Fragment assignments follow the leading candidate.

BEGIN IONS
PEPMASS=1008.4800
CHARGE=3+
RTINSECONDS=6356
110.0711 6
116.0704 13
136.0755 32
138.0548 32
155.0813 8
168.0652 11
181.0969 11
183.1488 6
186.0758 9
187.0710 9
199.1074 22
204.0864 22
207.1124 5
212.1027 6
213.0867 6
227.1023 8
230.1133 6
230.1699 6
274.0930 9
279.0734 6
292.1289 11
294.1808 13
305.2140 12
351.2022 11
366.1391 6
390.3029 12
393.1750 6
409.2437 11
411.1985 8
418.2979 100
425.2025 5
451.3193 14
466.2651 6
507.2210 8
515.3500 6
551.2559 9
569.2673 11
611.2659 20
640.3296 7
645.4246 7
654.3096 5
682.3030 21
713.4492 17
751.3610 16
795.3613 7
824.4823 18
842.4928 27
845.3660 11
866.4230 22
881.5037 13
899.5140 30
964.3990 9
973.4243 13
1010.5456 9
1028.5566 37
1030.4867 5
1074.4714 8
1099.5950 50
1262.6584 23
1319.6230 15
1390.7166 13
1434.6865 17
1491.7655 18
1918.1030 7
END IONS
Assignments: 418.2979 (b1), 1099.5950 (b8), 1028.5566 (b7), 136.0755 (imm. Y), 899.5140 (b6), 842.4928 (b5), 1262.6584 (b9), 866.4230 (y9-H3PO4), 199.1074 (y2-H3PO4), 611.2659 (internal PPTEGE), 1491.7655 (b11), 824.4823 (b5-H2O), 713.4492 (b4), 1434.6865 (y16-H3PO4), 1390.7166 (b10), 116.0704 (y1), 881.5037 (b6-H2O), 305.2140 (intact tag), 390.3029 (a1), 409.2437 (y4-H3PO4), 292.1289 (internal YQ), 1010.5456 (b7-H2O), 187.0710 (internal EG), 964.3990 (y9), 411.1985 (internal PGAGQ), 507.2210 (y4), 155.0813 (internal PG), 227.1023 (internal PE), 640.3296 (y7-H3PO4), 393.1750 (internal YQT), 466.2651 (y5-H3PO4), 212.1027 (internal QT-H2O), 230.1133 (internal QT), 515.3500 (b2), 279.0734 (y2-H2O), 425.2025 (internal PPTE)
Sequences that fit:
1. (tmtpro)-LPPTEGEAYQTPGAGQGTPESSGPLT(ph)P: very high
Mods: a TMTpro tag on the N-terminus and phosphorylation on T26 | Molecular formula: C122[13C]7H201N30[15N]2O49P | Mass error: +1.6 ppm | Intensity explained: 67% | Cleavages seen: 13 of 26 | Protein's organism: Rattus norvegicus | Measured neutral mass: 3022.418 Da | Residues the ladder does not order: P3-T4, P12-T18, P19-G23, P24-T26

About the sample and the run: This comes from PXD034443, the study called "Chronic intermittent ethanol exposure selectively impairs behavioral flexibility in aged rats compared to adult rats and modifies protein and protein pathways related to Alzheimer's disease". Biological source: Rattus norvegicus. Sample conditions: material: hippocampus; time: aged (70 weeks old at start); extract: phosphopeptide enrichment; tmt mix: ethanol gavage and water gavage rats; fraction: 5. The proteins were cleaved with trypsin. Mass spectrometer used: Q Exactive HF.